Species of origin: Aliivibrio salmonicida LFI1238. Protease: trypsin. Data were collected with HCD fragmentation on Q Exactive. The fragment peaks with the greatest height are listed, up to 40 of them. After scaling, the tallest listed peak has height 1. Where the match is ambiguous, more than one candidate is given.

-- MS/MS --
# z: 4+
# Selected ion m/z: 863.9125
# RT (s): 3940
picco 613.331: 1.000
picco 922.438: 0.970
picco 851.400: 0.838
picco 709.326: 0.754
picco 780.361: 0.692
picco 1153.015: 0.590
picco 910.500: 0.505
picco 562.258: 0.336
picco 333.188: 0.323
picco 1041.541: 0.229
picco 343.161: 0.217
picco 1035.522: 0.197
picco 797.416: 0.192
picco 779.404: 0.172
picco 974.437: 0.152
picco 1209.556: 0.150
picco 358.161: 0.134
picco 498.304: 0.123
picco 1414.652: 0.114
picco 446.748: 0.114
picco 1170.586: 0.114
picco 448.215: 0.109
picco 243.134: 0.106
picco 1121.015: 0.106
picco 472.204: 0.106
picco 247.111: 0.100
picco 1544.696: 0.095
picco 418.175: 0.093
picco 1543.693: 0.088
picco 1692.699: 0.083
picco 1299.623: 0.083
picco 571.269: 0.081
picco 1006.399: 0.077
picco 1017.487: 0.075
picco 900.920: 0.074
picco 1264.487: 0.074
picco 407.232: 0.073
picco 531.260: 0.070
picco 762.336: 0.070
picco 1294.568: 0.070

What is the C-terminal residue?
Arginine (R)

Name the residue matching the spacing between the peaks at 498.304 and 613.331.
Gap of 115.027 observed, consistent with residue mass 115.027 for aspartate (D).

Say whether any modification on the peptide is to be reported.
Yes; oxidation on M16.

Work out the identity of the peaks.
333.188 -> y3 +ASR, 448.215 -> y4 +D, 562.258 -> y5 +N, 709.326 -> y6 +F, 780.361 -> y7 +A, 851.400 -> y8 +A, 922.438 -> y9 +A, 1035.522 -> y10 +I, 498.304 -> b4, 613.331 -> b5 +D, 797.416 -> b7 +PS, 910.500 -> b8 +L, 1041.541 -> b9 +M, 1170.586 -> b10 +E, 1299.623 -> b11 +E, 1414.652 -> b12 +D, 1543.693 -> b13 +E, 900.920 -> b15^2 +KE, 974.437 -> b16^2 +M[Oxidation], 1153.015 -> b19^2 +LED, 1209.556 -> b20^2 +L, 779.404 -> b7-18, 446.748 -> b8-18^2, 243.134 -> internal EI, 358.161 -> internal EID, 1544.696 -> b13 isotope

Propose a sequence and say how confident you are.
RVEIDPSLMEEDEKEM[Oxidation]LEDLIAAAFNDASR
ID confidence: very high
Other possibilities: n/a

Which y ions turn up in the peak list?
y3, y4, y5, y6, y7, y8, y9 and y10.

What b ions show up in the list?
b4, b5, b7, b8, b9, b10, b11, b12, b13, b15, b16, b19 and b20.

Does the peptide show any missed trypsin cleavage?
The enzyme failed to cut after R1 and K14, giving a count of 2.

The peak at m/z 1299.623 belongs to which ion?
Ion: b11. m/z: 1299.623. Corresponds to the first 11 residues (RVEIDPSLMEE), charge 1+.